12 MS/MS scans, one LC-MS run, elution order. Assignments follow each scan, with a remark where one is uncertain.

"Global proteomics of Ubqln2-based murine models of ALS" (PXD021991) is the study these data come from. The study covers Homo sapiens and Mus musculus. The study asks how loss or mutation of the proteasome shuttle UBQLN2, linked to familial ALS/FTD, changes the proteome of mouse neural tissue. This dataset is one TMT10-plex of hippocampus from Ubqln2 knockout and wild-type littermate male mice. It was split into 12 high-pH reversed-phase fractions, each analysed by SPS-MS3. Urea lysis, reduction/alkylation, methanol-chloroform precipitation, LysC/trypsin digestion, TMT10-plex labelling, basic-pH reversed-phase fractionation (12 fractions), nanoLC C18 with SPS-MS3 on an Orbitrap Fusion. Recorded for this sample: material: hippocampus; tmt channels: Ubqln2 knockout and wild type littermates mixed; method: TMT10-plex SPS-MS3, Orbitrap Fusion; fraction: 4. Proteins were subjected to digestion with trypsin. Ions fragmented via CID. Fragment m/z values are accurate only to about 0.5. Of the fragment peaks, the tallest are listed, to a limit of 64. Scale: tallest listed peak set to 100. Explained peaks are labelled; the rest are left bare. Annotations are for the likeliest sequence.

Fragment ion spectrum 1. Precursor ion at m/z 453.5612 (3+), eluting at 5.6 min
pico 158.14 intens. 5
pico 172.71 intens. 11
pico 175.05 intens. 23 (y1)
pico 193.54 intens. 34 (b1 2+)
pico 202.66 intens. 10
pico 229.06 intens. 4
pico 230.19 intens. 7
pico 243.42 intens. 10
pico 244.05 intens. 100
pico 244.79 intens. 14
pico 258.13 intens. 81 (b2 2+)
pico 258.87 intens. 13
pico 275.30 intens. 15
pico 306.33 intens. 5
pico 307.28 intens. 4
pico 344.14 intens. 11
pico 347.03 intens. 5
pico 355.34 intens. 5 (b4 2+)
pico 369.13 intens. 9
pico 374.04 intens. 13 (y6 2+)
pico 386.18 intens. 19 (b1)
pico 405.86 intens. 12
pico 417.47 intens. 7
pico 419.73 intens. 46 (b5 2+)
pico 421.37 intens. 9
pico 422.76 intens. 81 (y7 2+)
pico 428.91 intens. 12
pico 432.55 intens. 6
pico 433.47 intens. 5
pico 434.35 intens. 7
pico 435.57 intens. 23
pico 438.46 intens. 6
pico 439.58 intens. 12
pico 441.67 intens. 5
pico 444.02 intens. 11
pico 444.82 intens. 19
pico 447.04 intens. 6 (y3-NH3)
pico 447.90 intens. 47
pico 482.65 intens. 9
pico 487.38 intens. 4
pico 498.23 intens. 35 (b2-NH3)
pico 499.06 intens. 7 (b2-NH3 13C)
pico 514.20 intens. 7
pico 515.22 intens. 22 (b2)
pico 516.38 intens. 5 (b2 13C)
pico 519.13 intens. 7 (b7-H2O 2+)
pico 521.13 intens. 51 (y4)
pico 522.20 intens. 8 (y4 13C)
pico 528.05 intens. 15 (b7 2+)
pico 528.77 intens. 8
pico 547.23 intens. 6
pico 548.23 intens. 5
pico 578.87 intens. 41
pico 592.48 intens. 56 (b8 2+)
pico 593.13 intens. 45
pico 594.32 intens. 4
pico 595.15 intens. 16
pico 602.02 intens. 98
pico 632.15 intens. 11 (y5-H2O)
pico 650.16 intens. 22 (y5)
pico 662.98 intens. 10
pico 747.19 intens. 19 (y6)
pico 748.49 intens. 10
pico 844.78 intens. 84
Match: [+229.1629]-REPPEGC[+57.0215]ER (confidence 0.99)
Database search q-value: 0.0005; Residues whose order the peaks leave open: G6-C7

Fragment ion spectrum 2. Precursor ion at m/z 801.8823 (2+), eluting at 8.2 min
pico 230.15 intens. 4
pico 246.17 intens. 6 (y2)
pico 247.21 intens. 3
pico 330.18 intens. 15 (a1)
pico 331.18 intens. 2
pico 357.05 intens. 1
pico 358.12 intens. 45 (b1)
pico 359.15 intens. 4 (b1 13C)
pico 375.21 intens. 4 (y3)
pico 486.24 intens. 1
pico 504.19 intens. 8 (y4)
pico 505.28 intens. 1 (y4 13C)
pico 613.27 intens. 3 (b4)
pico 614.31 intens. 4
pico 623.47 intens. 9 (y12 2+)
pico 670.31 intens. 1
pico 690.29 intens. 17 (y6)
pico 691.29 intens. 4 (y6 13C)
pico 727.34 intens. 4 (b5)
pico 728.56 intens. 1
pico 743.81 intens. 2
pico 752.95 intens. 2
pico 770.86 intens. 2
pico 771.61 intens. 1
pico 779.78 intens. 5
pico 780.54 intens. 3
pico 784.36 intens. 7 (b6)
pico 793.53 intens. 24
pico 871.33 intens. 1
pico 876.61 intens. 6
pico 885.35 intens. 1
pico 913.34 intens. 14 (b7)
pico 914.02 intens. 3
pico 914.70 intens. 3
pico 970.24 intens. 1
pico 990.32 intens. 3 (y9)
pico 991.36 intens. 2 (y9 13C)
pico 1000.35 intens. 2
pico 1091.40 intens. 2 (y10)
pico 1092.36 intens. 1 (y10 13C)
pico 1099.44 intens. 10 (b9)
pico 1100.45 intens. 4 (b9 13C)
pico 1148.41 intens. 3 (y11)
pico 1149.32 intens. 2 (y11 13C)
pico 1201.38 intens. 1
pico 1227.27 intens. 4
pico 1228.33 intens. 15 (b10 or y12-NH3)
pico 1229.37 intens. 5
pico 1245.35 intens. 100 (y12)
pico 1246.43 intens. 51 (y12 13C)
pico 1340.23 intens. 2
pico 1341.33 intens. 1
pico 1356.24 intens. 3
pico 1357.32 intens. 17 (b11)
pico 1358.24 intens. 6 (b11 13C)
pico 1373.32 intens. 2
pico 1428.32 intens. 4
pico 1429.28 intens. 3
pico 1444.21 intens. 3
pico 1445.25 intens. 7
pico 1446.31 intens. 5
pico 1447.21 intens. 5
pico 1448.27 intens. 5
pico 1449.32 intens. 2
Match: [+229.1629]-QPGTNGEGEEEAR (confidence 0.99)
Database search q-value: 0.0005; Source protein: Rabankyrin-5 (Ankfy1, Q810B6); Protein's organism: Mus musculus; Residues whose order the peaks leave open: G8-E9, A12-R13

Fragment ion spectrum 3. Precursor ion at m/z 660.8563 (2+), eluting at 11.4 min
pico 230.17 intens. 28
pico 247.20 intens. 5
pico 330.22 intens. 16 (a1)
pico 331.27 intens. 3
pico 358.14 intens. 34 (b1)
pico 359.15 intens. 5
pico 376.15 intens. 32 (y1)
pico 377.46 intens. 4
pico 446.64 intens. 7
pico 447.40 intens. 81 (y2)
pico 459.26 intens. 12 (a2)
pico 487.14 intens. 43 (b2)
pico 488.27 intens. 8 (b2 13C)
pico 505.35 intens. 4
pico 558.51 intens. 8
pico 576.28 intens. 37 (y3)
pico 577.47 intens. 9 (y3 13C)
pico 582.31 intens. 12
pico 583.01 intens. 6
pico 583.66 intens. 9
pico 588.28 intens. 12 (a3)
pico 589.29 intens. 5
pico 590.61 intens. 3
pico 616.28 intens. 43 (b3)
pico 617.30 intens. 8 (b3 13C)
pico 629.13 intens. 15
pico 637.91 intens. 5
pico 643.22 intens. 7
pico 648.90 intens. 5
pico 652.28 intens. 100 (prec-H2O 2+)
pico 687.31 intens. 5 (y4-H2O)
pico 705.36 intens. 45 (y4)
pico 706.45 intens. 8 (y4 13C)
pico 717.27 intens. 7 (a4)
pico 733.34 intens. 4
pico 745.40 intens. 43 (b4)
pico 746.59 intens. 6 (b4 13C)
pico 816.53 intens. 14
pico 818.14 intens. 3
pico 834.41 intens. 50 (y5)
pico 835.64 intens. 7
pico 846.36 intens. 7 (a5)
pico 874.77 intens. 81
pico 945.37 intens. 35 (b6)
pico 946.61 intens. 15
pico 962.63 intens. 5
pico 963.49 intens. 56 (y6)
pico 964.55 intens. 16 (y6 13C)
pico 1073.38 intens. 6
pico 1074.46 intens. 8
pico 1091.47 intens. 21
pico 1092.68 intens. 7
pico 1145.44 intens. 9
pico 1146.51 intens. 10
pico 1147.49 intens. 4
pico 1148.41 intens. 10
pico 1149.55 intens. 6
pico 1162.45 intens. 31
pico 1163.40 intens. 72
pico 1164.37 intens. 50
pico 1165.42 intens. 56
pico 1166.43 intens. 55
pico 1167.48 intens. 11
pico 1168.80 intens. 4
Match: [+229.1629]-QEEEEAK[+229.1629] (confidence 0.98)
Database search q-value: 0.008; Residues whose order the peaks leave open: none

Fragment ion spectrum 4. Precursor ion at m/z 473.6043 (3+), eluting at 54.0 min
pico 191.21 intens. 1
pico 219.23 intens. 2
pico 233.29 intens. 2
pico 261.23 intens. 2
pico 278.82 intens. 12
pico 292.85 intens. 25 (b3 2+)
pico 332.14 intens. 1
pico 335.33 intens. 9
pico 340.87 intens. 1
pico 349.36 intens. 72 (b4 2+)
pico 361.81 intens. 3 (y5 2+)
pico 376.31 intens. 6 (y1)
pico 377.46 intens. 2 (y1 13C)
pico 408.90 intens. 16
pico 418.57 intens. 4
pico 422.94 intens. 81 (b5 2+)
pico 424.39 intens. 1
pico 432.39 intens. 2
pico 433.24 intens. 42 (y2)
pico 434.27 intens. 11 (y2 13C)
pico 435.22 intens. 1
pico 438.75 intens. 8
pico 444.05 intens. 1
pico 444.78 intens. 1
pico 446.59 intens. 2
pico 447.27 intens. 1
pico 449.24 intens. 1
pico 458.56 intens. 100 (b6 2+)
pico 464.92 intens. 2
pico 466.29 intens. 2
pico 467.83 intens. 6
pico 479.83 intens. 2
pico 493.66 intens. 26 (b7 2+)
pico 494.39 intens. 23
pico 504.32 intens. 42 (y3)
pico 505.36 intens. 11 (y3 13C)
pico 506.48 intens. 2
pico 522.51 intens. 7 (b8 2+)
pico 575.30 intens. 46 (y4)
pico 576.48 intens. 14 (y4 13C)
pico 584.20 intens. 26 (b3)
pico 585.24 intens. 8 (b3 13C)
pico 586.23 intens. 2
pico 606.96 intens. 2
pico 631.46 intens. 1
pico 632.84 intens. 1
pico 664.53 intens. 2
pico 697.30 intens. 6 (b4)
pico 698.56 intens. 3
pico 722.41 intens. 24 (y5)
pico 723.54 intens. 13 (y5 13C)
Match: [+229.1629]-GC[+57.0215]HLFAAGK[+229.1629] (confidence 0.99)
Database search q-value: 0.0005; Source protein: Citron Rho-interacting kinase (Cit, P49025); Protein's organism: Mus musculus; Residues whose order the peaks leave open: G1-H3

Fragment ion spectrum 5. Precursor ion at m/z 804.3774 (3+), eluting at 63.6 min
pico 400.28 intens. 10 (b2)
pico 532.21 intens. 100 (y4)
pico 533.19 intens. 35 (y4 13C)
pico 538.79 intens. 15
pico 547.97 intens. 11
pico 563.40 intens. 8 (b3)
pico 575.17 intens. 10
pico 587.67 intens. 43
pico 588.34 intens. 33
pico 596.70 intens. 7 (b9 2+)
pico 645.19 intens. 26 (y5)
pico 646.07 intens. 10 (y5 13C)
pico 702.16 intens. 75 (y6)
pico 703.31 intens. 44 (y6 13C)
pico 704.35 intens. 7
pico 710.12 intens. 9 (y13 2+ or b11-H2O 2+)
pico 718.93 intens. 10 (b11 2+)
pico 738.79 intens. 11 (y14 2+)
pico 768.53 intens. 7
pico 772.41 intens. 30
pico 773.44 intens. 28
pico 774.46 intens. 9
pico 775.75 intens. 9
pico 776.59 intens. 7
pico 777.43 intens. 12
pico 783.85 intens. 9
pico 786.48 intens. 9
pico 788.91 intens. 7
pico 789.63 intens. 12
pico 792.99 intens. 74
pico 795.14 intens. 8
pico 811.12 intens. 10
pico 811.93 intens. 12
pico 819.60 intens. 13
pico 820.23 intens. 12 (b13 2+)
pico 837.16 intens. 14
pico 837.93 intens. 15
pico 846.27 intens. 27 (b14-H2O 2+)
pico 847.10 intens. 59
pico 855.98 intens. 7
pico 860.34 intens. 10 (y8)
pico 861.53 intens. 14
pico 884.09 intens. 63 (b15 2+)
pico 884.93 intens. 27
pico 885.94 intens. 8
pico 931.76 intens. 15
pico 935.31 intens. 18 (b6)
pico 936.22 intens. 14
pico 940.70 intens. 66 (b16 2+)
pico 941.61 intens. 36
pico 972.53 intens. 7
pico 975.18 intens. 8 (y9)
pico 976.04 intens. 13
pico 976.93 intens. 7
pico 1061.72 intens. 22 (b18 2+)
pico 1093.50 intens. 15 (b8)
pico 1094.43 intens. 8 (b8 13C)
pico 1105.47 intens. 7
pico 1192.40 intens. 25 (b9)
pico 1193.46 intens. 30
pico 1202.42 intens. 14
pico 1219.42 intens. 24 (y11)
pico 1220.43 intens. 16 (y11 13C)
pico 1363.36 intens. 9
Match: [+229.1629]-AVYDEQGTVDEDSAGLNQDR (confidence 0.99)
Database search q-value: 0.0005; Source protein: DnaJ homolog subfamily C member 9 (Dnajc9, Q91WN1); Protein's organism: Mus musculus; Residues whose order the peaks leave open: A1-V2, D4-Q6, G7-T8, D10-E11, N17-Q18, D19-R20

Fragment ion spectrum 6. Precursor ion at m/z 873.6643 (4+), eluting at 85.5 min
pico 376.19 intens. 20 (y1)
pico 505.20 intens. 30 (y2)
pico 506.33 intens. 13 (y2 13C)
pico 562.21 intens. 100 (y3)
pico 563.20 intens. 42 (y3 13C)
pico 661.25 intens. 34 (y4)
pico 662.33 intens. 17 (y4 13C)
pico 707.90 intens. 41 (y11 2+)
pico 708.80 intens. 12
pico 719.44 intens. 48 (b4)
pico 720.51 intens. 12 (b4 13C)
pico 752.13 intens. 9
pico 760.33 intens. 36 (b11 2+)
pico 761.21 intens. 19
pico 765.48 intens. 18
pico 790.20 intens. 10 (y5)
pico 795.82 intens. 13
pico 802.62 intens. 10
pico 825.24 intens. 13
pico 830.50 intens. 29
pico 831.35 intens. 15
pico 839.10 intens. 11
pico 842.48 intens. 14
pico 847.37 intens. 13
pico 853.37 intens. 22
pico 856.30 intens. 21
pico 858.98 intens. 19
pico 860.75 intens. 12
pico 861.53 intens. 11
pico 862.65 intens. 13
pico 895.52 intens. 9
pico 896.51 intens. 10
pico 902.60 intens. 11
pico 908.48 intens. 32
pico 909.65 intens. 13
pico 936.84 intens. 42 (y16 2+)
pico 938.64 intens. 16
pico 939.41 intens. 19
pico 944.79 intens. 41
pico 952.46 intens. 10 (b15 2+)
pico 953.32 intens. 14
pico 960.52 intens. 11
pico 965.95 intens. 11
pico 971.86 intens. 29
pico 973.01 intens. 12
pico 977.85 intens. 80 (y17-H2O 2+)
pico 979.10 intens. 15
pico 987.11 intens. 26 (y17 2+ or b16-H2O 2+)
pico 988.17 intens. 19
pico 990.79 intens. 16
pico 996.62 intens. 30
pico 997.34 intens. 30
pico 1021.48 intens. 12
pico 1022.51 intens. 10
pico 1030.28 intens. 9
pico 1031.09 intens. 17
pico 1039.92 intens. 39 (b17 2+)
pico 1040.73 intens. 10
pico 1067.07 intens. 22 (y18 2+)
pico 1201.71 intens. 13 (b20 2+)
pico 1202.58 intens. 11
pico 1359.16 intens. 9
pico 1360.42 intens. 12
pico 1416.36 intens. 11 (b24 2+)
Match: [+229.1629]-SC[+57.0215]ELPAEQSQC[+57.0215]TGPESSPQVNDAEVGEK[+229.1629] (confidence 0.90)
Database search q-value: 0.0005; Source protein: Rab proteins geranylgeranyltransferase component A (Chm, A2AD03); Protein's organism: Mus musculus; Residues whose order the peaks leave open: S1-L4, P5-Q10, G13-E15, P18-V20, N21-A23

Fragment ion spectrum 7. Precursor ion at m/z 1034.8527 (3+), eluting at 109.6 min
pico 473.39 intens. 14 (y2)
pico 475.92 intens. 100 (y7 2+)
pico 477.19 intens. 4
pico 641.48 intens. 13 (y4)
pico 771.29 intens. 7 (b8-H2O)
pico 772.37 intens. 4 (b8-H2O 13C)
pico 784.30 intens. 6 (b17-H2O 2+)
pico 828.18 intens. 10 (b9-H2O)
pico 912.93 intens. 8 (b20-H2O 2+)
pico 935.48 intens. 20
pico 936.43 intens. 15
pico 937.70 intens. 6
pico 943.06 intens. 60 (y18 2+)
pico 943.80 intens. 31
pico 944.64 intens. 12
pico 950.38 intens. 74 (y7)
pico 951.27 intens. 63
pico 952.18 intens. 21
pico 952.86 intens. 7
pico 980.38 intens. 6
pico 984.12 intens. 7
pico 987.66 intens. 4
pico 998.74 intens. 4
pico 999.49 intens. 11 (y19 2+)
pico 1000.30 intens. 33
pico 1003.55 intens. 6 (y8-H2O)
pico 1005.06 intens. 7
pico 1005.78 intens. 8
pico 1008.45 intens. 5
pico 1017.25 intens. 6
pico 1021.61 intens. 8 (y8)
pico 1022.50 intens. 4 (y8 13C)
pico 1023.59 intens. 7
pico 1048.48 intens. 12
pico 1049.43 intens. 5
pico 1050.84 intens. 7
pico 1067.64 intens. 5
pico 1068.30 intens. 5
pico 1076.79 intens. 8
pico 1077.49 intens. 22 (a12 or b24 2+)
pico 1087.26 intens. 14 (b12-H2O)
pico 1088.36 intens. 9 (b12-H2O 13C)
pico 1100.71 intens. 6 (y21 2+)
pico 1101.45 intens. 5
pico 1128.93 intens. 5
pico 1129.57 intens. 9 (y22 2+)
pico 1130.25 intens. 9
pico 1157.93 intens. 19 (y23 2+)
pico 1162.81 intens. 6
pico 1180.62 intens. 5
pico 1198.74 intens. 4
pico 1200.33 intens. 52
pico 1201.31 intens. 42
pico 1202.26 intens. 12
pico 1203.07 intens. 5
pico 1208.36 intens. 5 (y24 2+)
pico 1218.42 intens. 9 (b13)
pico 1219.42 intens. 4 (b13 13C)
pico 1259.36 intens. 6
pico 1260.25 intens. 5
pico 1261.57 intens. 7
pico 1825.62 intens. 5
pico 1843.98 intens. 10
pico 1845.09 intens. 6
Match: [+42.0106]-SEAGEATTGGTTLPQAAADAPAAAPPDPAPK[+229.1629] (confidence 0.90)
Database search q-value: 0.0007; Source protein: Y-box-binding protein 3 (Ybx3, Q9JKB3); Protein's organism: Mus musculus; Residues whose order the peaks leave open: S1-T7, P14-A23, P25-D27, P28-A29, P30-K31

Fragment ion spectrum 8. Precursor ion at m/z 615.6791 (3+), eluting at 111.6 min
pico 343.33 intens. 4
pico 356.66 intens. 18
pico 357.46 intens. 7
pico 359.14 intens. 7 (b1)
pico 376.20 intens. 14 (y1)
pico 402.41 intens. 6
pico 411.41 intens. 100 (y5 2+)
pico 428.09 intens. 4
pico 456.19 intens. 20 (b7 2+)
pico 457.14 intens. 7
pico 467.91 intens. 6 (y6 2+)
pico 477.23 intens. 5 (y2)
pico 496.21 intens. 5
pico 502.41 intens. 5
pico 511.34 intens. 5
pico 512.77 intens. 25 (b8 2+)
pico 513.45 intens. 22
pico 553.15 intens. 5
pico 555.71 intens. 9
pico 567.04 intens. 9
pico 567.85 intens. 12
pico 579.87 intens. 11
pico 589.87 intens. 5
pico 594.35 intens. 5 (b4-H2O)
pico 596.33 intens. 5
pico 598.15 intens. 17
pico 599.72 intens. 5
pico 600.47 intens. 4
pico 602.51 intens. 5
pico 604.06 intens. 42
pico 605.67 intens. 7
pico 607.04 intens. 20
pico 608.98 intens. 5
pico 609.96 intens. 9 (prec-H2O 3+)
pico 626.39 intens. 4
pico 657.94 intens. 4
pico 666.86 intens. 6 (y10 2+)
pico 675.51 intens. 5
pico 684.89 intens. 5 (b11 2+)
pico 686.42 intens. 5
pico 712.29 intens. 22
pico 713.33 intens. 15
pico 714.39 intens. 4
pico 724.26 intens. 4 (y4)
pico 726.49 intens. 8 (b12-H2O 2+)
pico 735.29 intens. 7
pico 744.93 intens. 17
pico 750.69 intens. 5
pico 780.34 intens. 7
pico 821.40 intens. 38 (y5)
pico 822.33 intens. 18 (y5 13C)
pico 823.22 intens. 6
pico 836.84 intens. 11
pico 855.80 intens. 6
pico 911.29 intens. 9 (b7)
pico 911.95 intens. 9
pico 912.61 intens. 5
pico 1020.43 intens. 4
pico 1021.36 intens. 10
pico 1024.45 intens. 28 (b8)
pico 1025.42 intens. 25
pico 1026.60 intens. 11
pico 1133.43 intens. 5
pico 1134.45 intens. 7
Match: [+229.1629]-EGPVEIGLPC[+57.0215]STK[+229.1629] (confidence 0.99)
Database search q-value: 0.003; Source protein: Protein kinase C theta type (Prkcq, Q02111); Protein's organism: Mus musculus; Residues whose order the peaks leave open: G2-P3, V4-G7, C10-S11

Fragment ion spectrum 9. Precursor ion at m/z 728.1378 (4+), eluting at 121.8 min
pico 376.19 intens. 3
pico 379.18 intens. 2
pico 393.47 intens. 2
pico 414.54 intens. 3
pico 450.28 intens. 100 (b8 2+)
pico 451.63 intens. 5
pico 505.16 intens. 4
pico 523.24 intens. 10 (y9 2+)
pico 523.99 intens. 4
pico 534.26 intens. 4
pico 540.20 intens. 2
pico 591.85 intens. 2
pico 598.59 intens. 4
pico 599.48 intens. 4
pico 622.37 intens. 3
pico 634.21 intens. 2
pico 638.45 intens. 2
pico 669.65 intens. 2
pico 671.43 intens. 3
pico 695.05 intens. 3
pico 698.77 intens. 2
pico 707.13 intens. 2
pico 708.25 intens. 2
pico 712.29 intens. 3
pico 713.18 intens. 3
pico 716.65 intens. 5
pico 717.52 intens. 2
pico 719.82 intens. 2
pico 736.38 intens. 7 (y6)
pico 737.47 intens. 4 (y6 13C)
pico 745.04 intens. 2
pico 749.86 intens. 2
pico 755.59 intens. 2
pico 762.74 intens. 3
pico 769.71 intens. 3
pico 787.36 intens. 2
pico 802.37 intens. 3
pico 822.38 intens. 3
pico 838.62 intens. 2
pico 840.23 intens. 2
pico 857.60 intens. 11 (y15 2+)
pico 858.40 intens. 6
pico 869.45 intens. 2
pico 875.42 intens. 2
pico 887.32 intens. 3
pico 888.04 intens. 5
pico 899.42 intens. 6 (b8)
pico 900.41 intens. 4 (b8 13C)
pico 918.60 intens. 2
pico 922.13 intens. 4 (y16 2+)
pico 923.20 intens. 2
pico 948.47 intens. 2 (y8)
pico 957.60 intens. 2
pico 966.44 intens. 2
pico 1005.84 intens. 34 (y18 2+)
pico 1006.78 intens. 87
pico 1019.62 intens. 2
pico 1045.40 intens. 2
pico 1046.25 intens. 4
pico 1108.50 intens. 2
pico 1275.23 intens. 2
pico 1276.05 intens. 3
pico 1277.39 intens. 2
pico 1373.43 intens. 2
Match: [+229.1629]-RGGGVGADPAEALRPAC[+57.0215]PPDYTLALR (confidence 0.90)
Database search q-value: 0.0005; Residues whose order the peaks leave open: R1-D8, P9-A10, A12-C17, P19-D20, Y21-R26

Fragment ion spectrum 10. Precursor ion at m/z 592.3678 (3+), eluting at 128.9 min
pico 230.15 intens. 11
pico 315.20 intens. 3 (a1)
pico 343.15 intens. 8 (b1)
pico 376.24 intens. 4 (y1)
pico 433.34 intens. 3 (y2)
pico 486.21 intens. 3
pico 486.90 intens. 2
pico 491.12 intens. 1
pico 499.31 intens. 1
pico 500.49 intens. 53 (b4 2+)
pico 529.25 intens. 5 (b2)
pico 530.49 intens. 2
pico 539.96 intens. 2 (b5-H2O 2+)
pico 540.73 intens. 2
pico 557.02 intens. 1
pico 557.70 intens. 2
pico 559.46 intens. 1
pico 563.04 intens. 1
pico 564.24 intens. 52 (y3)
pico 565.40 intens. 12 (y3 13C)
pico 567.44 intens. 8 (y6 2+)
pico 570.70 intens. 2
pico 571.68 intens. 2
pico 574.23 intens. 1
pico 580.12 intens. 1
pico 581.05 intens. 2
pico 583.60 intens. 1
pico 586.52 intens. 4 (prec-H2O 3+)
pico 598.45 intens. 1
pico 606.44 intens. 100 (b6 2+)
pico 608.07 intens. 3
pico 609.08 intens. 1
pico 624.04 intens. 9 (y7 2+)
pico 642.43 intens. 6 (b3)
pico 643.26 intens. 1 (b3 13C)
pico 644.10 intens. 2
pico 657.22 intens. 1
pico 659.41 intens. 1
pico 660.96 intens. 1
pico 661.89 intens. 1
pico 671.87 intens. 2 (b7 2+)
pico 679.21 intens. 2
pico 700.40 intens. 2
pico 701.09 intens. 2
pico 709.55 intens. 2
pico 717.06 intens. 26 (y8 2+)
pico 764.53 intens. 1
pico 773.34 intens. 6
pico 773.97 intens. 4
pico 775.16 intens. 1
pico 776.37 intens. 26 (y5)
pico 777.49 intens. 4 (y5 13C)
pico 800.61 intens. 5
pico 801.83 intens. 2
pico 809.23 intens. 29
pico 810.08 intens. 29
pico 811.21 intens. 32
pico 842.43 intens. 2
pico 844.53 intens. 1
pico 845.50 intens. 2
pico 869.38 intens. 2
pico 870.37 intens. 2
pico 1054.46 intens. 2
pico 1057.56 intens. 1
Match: [+229.1629]-LWLK[+229.1629]PDMGK[+229.1629] (confidence 0.99)
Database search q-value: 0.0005; Residues whose order the peaks leave open: P5-D6

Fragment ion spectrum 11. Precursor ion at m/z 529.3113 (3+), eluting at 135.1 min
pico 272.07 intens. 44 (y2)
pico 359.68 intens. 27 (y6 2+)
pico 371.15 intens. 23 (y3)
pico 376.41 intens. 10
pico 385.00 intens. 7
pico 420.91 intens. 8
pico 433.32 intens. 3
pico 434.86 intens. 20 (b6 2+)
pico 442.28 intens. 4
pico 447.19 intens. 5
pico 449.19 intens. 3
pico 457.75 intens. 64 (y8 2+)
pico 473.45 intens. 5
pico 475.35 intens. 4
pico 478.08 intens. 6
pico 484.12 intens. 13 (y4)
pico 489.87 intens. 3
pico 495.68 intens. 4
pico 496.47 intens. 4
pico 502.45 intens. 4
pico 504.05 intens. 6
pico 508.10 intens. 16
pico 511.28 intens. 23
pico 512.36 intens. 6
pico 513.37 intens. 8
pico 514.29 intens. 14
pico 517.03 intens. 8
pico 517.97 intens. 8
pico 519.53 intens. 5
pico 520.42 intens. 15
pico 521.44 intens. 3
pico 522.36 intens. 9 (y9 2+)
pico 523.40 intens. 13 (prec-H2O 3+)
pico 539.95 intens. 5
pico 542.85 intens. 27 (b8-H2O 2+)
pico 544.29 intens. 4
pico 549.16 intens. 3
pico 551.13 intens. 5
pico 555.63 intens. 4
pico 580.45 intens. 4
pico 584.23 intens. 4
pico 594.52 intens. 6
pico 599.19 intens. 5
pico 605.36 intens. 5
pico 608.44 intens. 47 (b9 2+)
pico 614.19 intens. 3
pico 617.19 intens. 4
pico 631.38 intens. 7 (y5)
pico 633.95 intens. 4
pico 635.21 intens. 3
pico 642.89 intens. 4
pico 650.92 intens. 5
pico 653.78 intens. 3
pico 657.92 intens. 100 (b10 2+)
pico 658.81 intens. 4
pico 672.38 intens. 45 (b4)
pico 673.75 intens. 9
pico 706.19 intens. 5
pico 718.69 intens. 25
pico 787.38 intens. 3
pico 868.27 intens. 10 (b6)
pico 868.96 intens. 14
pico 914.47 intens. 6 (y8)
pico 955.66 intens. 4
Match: [+229.1629]-SLIEPVSM[+15.9949]IVPR (confidence 0.99)
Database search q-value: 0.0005; Source protein: Coronin-2A (Coro2a, Q8C0P5); Protein's organism: Mus musculus; Residues whose order the peaks leave open: S1-I3, P5-V6, P11-R12

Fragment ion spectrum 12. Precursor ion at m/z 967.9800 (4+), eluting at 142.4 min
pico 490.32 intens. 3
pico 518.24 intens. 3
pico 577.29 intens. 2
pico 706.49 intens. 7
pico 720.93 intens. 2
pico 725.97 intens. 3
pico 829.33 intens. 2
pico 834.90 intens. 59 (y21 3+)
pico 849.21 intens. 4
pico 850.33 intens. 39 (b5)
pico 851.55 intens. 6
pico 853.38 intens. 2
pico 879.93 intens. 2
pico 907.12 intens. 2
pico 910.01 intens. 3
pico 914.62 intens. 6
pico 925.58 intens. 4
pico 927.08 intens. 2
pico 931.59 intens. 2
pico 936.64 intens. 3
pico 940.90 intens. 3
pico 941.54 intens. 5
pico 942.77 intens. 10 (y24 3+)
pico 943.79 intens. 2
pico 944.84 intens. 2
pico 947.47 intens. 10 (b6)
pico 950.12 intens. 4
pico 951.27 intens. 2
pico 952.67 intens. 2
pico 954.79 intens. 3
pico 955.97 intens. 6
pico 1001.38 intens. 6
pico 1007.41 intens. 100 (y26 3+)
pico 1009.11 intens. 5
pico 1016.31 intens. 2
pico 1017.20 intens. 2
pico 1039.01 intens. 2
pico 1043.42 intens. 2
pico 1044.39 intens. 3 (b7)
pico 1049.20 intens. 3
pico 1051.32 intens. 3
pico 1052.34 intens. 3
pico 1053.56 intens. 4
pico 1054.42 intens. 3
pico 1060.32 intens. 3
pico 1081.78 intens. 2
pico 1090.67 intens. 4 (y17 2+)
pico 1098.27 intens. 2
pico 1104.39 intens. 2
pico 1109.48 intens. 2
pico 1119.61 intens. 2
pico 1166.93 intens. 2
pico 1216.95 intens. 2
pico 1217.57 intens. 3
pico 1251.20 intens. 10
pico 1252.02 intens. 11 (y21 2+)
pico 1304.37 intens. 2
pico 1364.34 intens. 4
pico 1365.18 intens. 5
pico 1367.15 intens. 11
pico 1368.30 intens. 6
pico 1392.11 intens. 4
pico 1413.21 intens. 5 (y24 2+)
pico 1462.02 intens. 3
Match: [+229.1629]-SQM[+15.9949]EEPPPPEPPAGPSEAEEQLQGEVEQLHK[+229.1629] (confidence 0.60)